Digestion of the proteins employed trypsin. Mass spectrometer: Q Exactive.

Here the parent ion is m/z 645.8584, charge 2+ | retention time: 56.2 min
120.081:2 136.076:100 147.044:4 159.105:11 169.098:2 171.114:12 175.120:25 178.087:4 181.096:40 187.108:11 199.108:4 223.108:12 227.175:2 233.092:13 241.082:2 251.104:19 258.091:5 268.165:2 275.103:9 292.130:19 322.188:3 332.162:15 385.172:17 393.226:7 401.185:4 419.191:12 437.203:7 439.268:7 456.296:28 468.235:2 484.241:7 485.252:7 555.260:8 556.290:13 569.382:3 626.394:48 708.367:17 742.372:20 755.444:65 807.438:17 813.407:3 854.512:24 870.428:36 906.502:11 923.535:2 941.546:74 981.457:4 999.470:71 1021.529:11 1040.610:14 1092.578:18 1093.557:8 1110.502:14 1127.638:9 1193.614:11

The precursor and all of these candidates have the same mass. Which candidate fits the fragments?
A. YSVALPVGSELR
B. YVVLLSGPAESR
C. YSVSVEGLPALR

Candidate C. Totals of matched b and y ions: 5 for A, 2 for B and 11 for C.

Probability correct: 99%
Labelled peaks: 136.08 -> Imm-Y, 169.10 -> internal PA, 171.11 -> internal GL, 175.12 -> y1, 187.11 -> internal SV, 223.11 -> a2, 233.09 -> b2-H2O, 251.10 -> b2, 268.17 -> internal GLP, 332.16 -> b3-H2O, 419.19 -> b4-H2O, 437.20 -> b4, 439.27 -> y4-NH3, 456.30 -> y4, 569.38 -> y5, 626.39 -> y6, 755.44 -> y7, 854.51 -> y8, 923.54 -> y9-H2O, 941.55 -> y9, 1040.61 -> y10, 1127.64 -> y11
Another precursor seems to contribute: YQEGAWAYFR/2 at m/z 645.80, with 292.13 -> b2, 322.19 -> y2, 485.25 -> y3, 556.29 -> y4, 742.37 -> y5, 813.41 -> y6, 870.43 -> y7, 999.47 -> y8